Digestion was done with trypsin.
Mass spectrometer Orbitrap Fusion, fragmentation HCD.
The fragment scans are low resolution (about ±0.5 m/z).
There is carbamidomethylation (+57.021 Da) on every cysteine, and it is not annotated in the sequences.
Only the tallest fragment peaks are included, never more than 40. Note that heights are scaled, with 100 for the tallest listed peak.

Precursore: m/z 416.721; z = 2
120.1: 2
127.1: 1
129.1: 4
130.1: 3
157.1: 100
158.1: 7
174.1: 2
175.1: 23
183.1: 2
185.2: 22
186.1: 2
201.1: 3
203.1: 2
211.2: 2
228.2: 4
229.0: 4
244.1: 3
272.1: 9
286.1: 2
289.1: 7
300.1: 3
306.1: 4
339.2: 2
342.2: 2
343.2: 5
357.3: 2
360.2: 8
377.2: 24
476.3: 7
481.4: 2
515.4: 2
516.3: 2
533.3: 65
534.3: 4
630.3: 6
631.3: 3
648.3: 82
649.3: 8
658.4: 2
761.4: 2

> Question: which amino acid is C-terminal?
Arginine, i.e. R.

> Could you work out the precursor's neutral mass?
Mass (neutral) 831.427 Da, computed as (m/z − 1.00728) × 2.

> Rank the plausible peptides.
{"ALDGVAMR": 0.99}

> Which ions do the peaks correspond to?
157.1 → a2+
175.1 → y1+
185.2 → b2+
272.1 → a3+
289.1 → y2-NH3+
300.1 → b3+
306.1 → y2+
339.2 → b4-H2O+
360.2 → y3-NH3+
377.2 → y3+
476.3 → y4+
533.3 → y5+
534.3 → y5+ 13C
648.3 → y6+
649.3 → y6+ 13C
658.4 → b7+
761.4 → y7+

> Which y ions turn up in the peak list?
y1, y2, y3, y4, y5, y6 and y7.